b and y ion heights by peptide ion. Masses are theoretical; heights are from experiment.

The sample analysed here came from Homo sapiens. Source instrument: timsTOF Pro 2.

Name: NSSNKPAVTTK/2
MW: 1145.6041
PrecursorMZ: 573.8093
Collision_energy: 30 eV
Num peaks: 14
289.1143 776 b3+
349.2082 478 y3+
448.2766 510 y4+
519.3137 574 y5+
531.2521 659 b5+
616.3665 563 y6+
699.3420 510 b7+
744.4614 553 y7+
798.4105 542 b8+
858.5043 117 y8+
899.4581 457 b9+
945.5364 999 y9+
1000.5058 712 b10+
1032.5684 266 y10+

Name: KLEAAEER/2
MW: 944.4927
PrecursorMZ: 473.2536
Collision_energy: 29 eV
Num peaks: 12
242.1863 24 b2+
304.1616 148 y2+
371.2289 54 b3+
433.2041 51 y3+
442.2660 25 b4+
504.2412 191 y4+
513.3031 16 b5+
575.2784 411 y5+
642.3457 52 b6+
704.3210 999 y6+
771.3883 24 b7+
817.4050 934 y7+

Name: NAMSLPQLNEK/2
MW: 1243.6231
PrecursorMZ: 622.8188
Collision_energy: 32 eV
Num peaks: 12
317.1278 284 b3+
390.1983 208 y3+
404.1598 396 b4+
503.2824 408 y4+
517.2439 252 b5+
614.2966 200 b6+
631.3409 96 y5+
728.3937 999 y6+
841.4778 256 y7+
928.5098 523 y8+
1059.5503 388 y9+
1098.5248 224 b10+

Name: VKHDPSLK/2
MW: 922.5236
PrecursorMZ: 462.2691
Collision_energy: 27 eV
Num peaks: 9
228.1707 614 b2+
260.1969 491 y2+
444.2816 999 y4+
480.2565 590 b4+
559.3086 532 y5+
664.3413 500 b6+
696.3675 369 y6+
777.4254 172 b7+
824.4625 450 y7+

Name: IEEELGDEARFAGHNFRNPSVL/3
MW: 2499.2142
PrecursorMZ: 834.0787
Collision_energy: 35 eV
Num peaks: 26
243.1339 417 b2+
372.1765 360 b3+
415.2551 74 y4+
501.2191 388 b4+
529.2980 211 y5+
570.7991 68 y10++
614.3032 131 b5+
671.3246 57 b6+
680.8226 177 b12++
685.3992 154 y6+
777.8628 365 b14++
786.3516 228 b7+
793.4210 348 y14++
832.4676 394 y7+
834.8843 805 b15++
915.4557 274 y16++
943.9664 634 y17++
946.5105 342 y8+
986.4690 508 b17++
1000.5085 280 y18++
1065.0298 411 y19++
1129.5510 297 y20++
1140.5908 57 y10+
1142.5323 999 b10+
1194.0724 451 y21++
1417.6594 240 b13+

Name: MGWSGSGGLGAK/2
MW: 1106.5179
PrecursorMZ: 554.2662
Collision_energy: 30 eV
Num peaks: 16
275.1714 565 y3+
375.1485 149 b3+
388.2554 91 y4+
445.2769 235 y5+
462.1806 260 b4+
502.2984 120 y6+
519.2020 111 b5+
589.3304 277 y7+
606.2341 153 b6+
646.3519 999 y8+
663.2555 99 b7+
733.3839 991 y9+
833.3610 165 b9+
919.4632 305 y10+
961.4196 136 b11+
976.4847 178 y11+

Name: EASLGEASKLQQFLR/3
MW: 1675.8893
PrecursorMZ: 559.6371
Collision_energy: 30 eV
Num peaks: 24
288.1190 111 b3+
288.2030 166 y2+
401.2031 61 b4+
435.2714 207 y3+
458.2245 81 b5+
466.7874 153 y7++
493.7613 170 b10++
510.3035 140 y8++
545.8220 161 y9++
563.3300 118 y4+
610.3433 192 y10++
638.8541 999 y11++
691.3886 220 y5+
695.3961 240 y12++
738.9121 423 y13++
745.3363 126 b8+
774.4307 94 y14++
804.4727 238 y6+
873.4312 44 b9+
932.5676 129 y7+
986.5153 26 b10+
1019.5997 146 y8+
1090.6367 79 y9+
1276.7008 61 y11+

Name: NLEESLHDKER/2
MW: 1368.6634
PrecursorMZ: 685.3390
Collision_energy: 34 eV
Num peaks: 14
228.1343 446 b2+
357.1768 495 b3+
432.2565 999 y3+
547.2834 233 y4+
573.2515 271 b5+
684.3423 708 y5+
686.3356 844 b6+
797.4265 495 y6+
823.3945 621 b7+
884.4584 320 y7+
938.4214 592 b8+
1013.5010 223 y8+
1066.5164 107 b9+
1142.5437 417 y9+